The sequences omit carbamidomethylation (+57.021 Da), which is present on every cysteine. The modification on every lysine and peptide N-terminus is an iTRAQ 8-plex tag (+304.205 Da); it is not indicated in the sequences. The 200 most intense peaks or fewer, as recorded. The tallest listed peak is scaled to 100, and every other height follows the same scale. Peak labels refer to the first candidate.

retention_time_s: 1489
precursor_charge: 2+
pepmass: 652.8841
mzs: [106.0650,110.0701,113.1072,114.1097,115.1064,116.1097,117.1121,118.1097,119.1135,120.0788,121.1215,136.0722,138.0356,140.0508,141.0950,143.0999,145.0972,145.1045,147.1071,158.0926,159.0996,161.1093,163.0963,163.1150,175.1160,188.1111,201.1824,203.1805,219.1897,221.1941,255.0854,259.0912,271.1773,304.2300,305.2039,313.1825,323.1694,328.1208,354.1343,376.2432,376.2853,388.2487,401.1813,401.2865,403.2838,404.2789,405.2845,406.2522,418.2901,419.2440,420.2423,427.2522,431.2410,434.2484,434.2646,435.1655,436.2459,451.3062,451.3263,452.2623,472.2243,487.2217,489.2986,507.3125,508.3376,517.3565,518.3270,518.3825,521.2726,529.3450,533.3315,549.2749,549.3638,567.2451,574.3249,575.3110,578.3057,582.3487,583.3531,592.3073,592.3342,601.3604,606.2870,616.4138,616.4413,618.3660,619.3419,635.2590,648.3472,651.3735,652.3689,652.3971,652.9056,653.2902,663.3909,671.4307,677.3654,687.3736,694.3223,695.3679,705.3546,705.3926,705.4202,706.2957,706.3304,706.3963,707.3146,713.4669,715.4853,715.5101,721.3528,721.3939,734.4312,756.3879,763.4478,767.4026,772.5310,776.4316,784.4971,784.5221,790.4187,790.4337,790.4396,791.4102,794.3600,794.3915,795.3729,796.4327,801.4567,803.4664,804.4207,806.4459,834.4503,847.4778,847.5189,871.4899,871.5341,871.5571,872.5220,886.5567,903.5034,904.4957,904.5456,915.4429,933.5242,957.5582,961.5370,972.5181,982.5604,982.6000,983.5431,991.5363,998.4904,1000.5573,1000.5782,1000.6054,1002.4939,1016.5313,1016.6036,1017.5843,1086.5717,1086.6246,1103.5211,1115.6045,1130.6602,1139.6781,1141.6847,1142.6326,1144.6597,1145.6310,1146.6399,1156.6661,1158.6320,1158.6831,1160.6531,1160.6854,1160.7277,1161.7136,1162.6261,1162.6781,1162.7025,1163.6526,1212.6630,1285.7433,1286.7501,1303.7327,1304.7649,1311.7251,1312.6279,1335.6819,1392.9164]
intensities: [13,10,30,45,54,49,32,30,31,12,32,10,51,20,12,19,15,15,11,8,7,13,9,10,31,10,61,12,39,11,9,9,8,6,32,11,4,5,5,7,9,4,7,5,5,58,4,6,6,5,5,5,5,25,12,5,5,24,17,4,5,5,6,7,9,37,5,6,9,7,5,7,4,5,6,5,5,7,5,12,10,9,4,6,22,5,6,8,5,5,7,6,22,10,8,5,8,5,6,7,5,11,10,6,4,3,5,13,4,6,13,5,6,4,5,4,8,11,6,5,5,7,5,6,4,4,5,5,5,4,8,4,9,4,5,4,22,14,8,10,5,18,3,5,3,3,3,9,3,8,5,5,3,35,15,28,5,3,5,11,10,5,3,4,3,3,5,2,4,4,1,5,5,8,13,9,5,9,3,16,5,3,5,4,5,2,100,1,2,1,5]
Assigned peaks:
175.1160,y1
401.2865,y3
529.3450,y4
713.4669,y6
784.4971,y7
871.5341,y8
434.2484,b1
592.3342,b3
705.4202,b4
776.4316,b5
904.4957,b6
1017.5843,b7
1130.6602,b8
158.0926,y1-NH3
271.1773,y2-NH3
574.3249,b3-H2O
1000.5573,b7-NH3
406.2522,a1
113.1072,reporter ion
114.1097,reporter ion
115.1064,reporter ion
116.1097,reporter ion
117.1121,reporter ion
118.1097,reporter ion
119.1135,reporter ion
121.1215,reporter ion
Best candidate: ESAIAQIIR (prob. 0.99)
Modifications: only the fixed ones | Monoisotopic mass: 1303.7767 Da | Error: -17.6 ppm | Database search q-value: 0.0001 | Residues whose order the peaks leave open: none

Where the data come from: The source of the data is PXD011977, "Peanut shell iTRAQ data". organism=Arachis hypogaea. Conditions of this sample: run type: fraction series; material: shell; extract: high-pH reversed-phase peptide fraction; itraq channels: mixed treatment conditions. Peptides were produced with trypsin as the protease. Measured on TripleTOF 5600.